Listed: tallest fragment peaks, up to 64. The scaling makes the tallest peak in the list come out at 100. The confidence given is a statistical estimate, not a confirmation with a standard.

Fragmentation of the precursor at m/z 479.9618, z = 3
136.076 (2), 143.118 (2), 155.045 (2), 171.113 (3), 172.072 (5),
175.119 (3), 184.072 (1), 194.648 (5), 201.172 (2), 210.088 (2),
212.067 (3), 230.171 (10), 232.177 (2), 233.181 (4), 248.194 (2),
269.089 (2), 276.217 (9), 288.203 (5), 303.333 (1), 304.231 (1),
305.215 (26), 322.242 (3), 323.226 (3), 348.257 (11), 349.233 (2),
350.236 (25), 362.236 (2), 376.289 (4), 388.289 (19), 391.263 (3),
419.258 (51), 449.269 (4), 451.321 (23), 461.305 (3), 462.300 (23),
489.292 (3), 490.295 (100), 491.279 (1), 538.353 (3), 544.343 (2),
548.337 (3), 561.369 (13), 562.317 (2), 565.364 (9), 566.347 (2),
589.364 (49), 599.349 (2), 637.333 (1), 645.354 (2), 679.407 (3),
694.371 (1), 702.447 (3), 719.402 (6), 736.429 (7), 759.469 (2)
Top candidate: [TMTpro]-NAVIGNNK[TMTpro]
Confidence in the match: 0.99
Runners-up: none
Error: +2.7 ppm | Share of listed intensity explained: 69% | Precursor neutral mass: 1436.864 Da | Order not shown by the fragments: none
Fragment assignments:
internal AV-CO 143.118
internal AV 171.113
internal GN 172.072
whole tag 305.215
a1+ 391.263
b1+ 419.258
y1+ 451.321
a2+ 462.300
b2+ 490.295
y2-NH3+ 548.337
a3+ 561.369
y2+ 565.364
b3+ 589.364
y3+ 679.407
b4+ 702.447
y4-NH3+ 719.402
y4+ 736.429
b5+ 759.469

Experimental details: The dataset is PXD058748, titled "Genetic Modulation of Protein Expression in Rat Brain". Sampled organism(s): Rattus norvegicus. Conditions of this sample: material: whole brain. The proteins were cleaved with trypsin. Mass spectrometer: Orbitrap Fusion. Fragmentation method: HCD.